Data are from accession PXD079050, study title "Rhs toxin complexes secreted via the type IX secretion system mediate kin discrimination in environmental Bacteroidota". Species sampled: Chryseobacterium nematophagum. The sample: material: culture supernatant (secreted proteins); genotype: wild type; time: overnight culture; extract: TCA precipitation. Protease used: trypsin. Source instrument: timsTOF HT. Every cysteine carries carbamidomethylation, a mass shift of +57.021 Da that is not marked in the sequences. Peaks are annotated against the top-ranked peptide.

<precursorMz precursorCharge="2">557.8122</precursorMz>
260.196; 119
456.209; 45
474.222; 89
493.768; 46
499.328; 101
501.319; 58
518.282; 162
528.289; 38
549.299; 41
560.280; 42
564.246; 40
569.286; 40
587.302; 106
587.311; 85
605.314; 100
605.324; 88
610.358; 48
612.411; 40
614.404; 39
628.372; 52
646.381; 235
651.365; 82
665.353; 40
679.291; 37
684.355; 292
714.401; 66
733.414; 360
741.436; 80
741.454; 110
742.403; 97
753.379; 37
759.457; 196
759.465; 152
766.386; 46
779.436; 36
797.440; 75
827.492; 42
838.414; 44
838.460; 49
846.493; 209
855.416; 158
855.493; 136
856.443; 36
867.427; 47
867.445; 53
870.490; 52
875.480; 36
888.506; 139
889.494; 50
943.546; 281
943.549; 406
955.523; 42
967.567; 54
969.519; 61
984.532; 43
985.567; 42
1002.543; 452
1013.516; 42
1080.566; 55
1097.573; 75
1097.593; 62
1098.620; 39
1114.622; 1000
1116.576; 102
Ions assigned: 260.196 (y2 +IK) | 605.314 (y5 +ETD) | 733.414 (y6 +K) | 846.493 (y7 +L) | 943.546 (y8 +P) | 855.416 (b8) | 587.302 (y5-H2O) | 549.299 (parent-NH3++)
Peptide: GNPLKETDIK [favoured] or GNPLKETDLK [outside chance]
The sequence fits with Ile and with Leu.
Precursor neutral mass: 1113.610 Da